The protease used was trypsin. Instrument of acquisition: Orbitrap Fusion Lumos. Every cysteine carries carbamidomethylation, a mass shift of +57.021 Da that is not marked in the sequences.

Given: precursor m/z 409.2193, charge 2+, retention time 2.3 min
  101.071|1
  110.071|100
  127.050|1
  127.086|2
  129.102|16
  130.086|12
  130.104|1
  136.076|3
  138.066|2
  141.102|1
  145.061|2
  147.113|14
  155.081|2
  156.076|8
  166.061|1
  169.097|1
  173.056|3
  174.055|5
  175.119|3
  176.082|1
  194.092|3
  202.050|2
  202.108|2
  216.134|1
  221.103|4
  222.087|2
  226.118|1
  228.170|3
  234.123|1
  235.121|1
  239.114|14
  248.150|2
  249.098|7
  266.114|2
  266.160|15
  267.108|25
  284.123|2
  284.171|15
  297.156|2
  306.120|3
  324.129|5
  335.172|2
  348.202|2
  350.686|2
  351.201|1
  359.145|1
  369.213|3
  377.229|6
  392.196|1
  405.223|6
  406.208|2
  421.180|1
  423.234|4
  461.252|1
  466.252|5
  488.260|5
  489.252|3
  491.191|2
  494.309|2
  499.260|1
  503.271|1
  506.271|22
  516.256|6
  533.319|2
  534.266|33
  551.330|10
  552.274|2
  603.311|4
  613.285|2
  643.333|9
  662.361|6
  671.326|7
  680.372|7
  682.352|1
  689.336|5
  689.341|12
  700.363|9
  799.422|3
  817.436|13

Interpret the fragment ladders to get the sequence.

Precursor m/z 409.2193 at 2+ works out to 816.424 Da neutral mass.

y series, C-terminal residue first, counted from water plus a proton (19.018):
y1 147.113: +128.095 = K
y2 284.171: +137.058 = H
y4 494.309: +210.138 = a gap consistent with L/I + P
y5 551.330: +57.021 = G
y6 680.372: +129.042 = E
From the last y ion to the intact peptide (MH+): 137.06 = H

b series | from N-terminus | start H+ (1.007):
b2 267.108: +266.101 = a gap consistent with E + H
b3 324.129: +57.021 = G
b4 421.180: +97.051 = P
b5 534.266: +113.086 = L/I
b6 671.326: +137.060 = H
From the final b ion to the full peptide (MH+, water subtracted): 128.09 = K

For the matched peptide, HEGPLHK, the calculated mass is 816.424 Da. The mass differences alone cannot distinguish L from I.

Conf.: 99%
Fragment annotation: y1 at 147.113; y2 at 284.171; y4 at 494.309; y5 at 551.330; y6 at 680.372; b2 at 267.108; b3 at 324.129; b4 at 421.180; b5 at 534.266; b6 at 671.326; y1-H2O at 129.102; y1-NH3 at 130.086; y2-H2O at 266.160; y6-H2O at 662.361; b2-H2O at 249.098; b3-H2O at 306.120; b5-H2O at 516.256; a2 at 239.114; a5 at 506.271; a6 at 643.333; p at 817.436; internal GP-CO at 127.086; internal GP at 155.081; internal EGP-H2O at 266.114; internal EGP at 284.123; internal PLH at 348.202; internal GPLH at 405.223; H immonium at 110.071; y1-H2O M+1 at 130.104